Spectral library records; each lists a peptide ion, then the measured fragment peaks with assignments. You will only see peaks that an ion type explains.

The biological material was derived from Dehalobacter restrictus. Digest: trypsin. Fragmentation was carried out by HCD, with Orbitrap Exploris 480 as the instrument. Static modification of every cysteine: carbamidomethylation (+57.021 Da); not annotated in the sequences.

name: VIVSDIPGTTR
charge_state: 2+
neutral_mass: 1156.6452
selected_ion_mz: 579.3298
mz,height,label
159.113,4,VS-CO internal
175.119,15,y1
185.165,100,a2
187.108,5,VS internal
213.160,65,b2
284.124,6,VSD-H2O internal
302.135,12,VSD internal
312.229,6,b3
415.219,6,IVSD internal
514.258,11,y5-NH3
531.288,73,y5
644.372,56,y6
759.399,18,y7
846.431,68,y8
927.489,4,y9-H2O
945.499,97,y9
1058.582,3,y10
END
Match probability: 99%

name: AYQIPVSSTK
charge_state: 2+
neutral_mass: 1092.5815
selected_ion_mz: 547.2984
mz,height,label
129.102,71,y1-H2O
130.086,21,y1-NH3
136.076,80,imm Y
147.113,33,y1
207.113,45,a2
235.108,21,b2
309.677,9,y6++
335.192,6,y3
363.166,21,b3
422.225,21,y4
600.337,7,y6-H2O
618.346,100,y6
731.430,24,y7
842.465,11,y8-NH3
859.488,9,y8
END
Match probability: 99%

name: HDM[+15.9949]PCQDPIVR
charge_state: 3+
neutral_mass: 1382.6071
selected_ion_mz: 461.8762
mz,height,label
110.071,45,imm H
133.043,8,imm C(cam)
175.119,28,y1
183.149,9,PI-CO internal
211.144,4,PI internal
242.666,14,y4++
244.093,4,QD internal
253.094,10,b2
257.161,6,y2-NH3
274.189,8,y2
336.131,4,b3-CH4SO
382.118,9,b3-H2O
387.271,9,y3
400.129,37,b3
454.228,4,QDPI internal
467.295,4,y4-NH3
484.324,100,y4
599.351,11,y5
657.212,7,b5
710.383,4,y6-NH3
727.410,9,y6
END
Match probability: 99%

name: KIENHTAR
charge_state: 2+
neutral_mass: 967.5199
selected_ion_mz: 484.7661
mz,height,label
110.072,2,imm H
112.087,1,imm R-NH3
158.093,1,y1-NH3
175.119,13,y1
214.192,5,a2
224.177,4,b2-H2O
225.160,3,b2-NH3
242.187,5,b2
242.636,1,y4++
243.135,2,IE internal
246.156,5,y2
252.110,2,NH internal
299.657,3,y5++
347.204,10,y3
353.219,2,b3-H2O
354.201,1,b3-NH3
355.173,7,y6-H2O++
355.665,3,y6-NH3++
363.141,1,ENH-H2O internal
364.177,6,y6++
371.229,3,b3
381.152,1,ENH internal
411.713,1,y7-H2O++
412.209,2,y7-NH3++
420.720,11,y7++
475.761,3,parent-H2O++
476.255,20,parent-NH3++
482.200,2,ENHT internal
494.235,1,IENH internal
581.279,4,y5-NH3
594.335,1,a5
598.305,36,y5
622.331,1,b5
709.337,9,y6-H2O
710.325,9,y6-NH3
727.347,100,y6
794.415,1,b7
822.419,2,y7-H2O
823.408,4,y7-NH3
840.431,58,y7
END
Match probability: 99%

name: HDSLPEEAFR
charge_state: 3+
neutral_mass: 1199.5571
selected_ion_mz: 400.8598
mz,height,label
110.071,93,imm H
112.087,4,imm R-NH3
120.081,30,imm F
158.092,12,y1-NH3
175.119,55,y1
191.118,5,AF-CO internal
199.108,13,PE-CO internal
201.087,5,EA internal
219.113,5,AF internal
227.103,16,PE internal
235.084,5,b2-H2O
253.094,57,b2
305.161,16,y2-NH3
322.115,26,b3-H2O
322.187,20,y2
340.125,62,b3
356.145,4,PEE internal
365.680,11,y6-H2O++
374.685,12,y6++
376.198,5,y3-NH3
393.224,52,y3
425.214,27,a4
435.199,44,b4-H2O
453.209,100,b4
504.257,17,y4-H2O
522.267,80,y4
633.299,49,y5-H2O
651.309,53,y5
661.294,4,b6-H2O
679.304,10,b6
748.362,10,y6
END
Match probability: 99%